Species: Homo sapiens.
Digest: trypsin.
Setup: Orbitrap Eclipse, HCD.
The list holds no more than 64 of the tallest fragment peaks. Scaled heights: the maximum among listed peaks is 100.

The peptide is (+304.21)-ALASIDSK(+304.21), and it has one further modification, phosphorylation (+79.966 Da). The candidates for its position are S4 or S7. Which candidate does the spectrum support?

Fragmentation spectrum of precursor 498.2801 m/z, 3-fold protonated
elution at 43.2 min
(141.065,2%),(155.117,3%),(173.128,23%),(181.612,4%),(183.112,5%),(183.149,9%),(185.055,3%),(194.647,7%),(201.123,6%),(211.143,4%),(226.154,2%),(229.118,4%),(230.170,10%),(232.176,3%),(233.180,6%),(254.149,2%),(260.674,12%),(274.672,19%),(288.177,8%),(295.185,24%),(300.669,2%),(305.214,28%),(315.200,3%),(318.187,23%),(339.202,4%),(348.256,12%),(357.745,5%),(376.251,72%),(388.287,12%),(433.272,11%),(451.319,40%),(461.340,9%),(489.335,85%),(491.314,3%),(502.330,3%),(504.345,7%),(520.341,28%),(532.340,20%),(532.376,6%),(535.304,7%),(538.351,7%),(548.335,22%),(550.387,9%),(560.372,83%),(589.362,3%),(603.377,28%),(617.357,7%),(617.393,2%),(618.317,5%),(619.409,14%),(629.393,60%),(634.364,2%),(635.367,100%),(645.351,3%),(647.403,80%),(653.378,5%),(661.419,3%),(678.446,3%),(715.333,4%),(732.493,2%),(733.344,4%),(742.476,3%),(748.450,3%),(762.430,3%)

Modification at S7 explains y(2) at 618.317, b(4) at 647.403 and y(3) at 733.344; modification at S4 does not. The site is S7, that is, (+304.21)-ALASIDS(+79.97)K(+304.21).

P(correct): 99%
Marked peaks:
173.128 int(SI-CO)
183.112 int(SI-H2O)
201.123 int(SI)
229.118 int(ID)
260.674 y(2)-H3PO4²⁺
305.214 tag ion
318.187 y(3)-H3PO4²⁺
348.256 a(1)
376.251 b(1)
451.319 y(1)
461.340 a(2)
489.335 b(2)
520.341 y(2)-H3PO4
532.376 a(3)
560.372 b(3)
618.317 y(2)
619.409 a(4)
629.393 b(4)-H2O
635.367 y(3)-H3PO4
647.403 b(4)
715.333 y(3)-H2O
733.344 y(3)
742.476 b(5)-H2O
748.450 y(4)-H3PO4